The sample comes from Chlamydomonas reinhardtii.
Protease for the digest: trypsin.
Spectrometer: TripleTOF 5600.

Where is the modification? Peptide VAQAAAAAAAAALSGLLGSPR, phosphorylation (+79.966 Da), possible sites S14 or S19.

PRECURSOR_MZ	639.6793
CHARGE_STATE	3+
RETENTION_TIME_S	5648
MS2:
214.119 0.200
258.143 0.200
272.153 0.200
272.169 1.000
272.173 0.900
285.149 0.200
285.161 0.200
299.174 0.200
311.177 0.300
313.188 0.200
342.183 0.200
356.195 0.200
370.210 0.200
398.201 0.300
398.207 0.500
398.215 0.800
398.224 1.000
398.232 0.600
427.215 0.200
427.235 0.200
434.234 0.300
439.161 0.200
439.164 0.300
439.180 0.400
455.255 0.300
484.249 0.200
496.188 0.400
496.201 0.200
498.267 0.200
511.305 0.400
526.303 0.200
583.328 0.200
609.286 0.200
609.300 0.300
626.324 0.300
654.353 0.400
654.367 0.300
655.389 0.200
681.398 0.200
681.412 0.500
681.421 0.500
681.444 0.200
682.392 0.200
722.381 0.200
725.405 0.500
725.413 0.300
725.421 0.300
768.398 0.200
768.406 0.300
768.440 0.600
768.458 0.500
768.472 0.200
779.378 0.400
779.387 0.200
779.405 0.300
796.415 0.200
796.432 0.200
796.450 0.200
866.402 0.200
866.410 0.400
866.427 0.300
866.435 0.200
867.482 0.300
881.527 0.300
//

Assigned site S19: VAQAAAAAAAAALSGLLGS(ph)PR. Evidence: y3 at 439.164, y4 at 496.188 and y7 at 779.378. Fits S19. Does not fit S14.

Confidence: 99%
Peaks accounted for: {"272.173": "y2", "439.164": "y3", "496.188": "y4", "609.286": "y5", "779.378": "y7", "866.410": "y8", "299.174": "b3", "370.210": "b4", "583.328": "b7", "654.353": "b8", "725.405": "b9", "796.432": "b10", "867.482": "b11", "398.215": "y4-H3PO4", "511.305": "y5-H3PO4", "681.398": "y7-H3PO4", "768.440": "y8-H3PO4", "881.527": "y9-H3PO4", "654.367": "y15-H3PO4++", "725.413": "y17-H3PO4++", "779.405": "b10-NH3", "214.119": "internal AAA"}